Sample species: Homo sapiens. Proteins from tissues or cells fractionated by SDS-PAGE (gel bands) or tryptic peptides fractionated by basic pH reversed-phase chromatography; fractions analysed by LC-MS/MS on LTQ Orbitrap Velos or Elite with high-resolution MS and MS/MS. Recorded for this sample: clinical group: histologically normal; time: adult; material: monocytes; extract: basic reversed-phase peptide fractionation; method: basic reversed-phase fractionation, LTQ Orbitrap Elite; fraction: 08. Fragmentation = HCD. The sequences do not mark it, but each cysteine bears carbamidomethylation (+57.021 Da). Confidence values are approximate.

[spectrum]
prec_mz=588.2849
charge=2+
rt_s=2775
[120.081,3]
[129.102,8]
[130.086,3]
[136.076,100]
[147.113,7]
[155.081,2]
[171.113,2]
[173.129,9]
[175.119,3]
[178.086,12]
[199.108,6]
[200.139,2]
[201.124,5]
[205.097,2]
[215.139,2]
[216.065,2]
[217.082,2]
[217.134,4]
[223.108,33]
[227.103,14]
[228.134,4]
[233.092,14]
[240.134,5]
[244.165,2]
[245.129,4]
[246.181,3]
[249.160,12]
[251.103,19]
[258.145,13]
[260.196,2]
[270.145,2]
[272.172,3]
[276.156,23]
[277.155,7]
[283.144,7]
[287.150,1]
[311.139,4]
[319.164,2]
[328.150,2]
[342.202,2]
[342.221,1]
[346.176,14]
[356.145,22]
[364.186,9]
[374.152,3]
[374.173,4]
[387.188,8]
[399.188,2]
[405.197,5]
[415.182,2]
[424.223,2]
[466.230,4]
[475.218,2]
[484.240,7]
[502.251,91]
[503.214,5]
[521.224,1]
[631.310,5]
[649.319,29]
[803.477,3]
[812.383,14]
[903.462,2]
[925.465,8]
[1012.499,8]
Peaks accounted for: 147.113 y1; 276.156 y2; 405.197 y3; 502.251 y4; 649.319 y5; 812.383 y6; 925.465 y7; 1012.499 y8; 251.103 b2; 364.186 b3; 129.102 y1-H2O; 130.086 y1-NH3; 258.145 y2-H2O; 387.188 y3-H2O; 484.240 y4-H2O; 631.310 y5-H2O; 233.092 b2-H2O; 346.176 b3-H2O; 223.108 a2; 173.129 internal-SL-CO; 199.108 internal-PE-CO; 201.124 internal-SL; 217.134 internal-FP-CO; 227.103 internal-PE; 245.129 internal-FP; 249.160 internal-LY-CO; 277.155 internal-LY; 283.144 internal-YF-CO; 311.139 internal-YF; 356.145 internal-PEE; 374.173 internal-FPE; 424.223 internal-LYF; 503.214 internal-FPEE; 120.081 F immonium; 136.076 Y immonium
Suggested sequence: YSLYFPEEK [99%]
Mods: none
Chemical formula: C57H78N10O17
Precursor mass error: +0.5 ppm
Taxon: Homo sapiens
Neutral mass: 1174.555 Da
Order taken from the database: none